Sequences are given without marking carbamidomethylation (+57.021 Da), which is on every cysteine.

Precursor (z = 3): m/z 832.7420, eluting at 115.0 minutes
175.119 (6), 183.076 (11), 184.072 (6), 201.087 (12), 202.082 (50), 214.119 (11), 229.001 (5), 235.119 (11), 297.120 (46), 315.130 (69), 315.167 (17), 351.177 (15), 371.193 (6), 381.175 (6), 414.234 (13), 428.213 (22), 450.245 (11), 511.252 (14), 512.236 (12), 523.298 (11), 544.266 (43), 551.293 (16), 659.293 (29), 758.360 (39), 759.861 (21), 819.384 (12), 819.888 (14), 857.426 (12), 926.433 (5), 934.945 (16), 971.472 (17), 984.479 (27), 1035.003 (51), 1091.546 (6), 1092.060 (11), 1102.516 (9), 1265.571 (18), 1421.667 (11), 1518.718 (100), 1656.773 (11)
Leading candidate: (+42.01)-ASNLTVNVHPGVYMNVVDTHMR
Est. probability: 0.99
PTMs: acetylation on the N-terminus
Chemical formula: C107H170N32O33S2
Monoisotopic mass: 2495.2049 Da
Share of listed intensity explained: 92%
Cleavages seen: 15 of 21
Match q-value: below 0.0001
Source protein: Eukaryotic translation initiation factor 3 subunit F (eif-3.F, Q18967)
Residues: 2-23
Protein's organism: Caenorhabditis elegans
Fragment annotation:
mz,ion
175.12,y1
544.27,y4
659.29,y5
758.36,y6
857.43,y7
971.47,y8
1102.52,y9
1265.57,y10
1421.67,y12
1518.72,y13
759.86,y13++
934.95,y16++
984.48,y17++
1035.00,y18++
1091.55,y19++
201.09,b2
315.13,b3
428.21,b4
819.38,y14-H2O++
819.89,y14-NH3++
926.43,y16-NH3++
183.08,b2-H2O
297.12,b3-H2O
511.25,b5-H2O
512.24,b5-NH3
184.07,int. SN-H2O
202.08,int. SN
214.12,int. VN
235.12,int. HP
315.17,int. SNL
351.18,int. NVH
414.23,int. TVNV
450.25,int. VNVH

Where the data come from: The biological material was derived from Caenorhabditis elegans. Recorded for this sample: material: whole animals, neuronal proteins labelled by TurboID; genotype: pan-neuronal pkc-1(A160E) gain of function; pan-neuronal TurboID; time: young adult; extract: streptavidin-enriched proteins, total peptides. The peptides result from digestion with trypsin. Instrument: Q Exactive HF; fragmentation: HCD.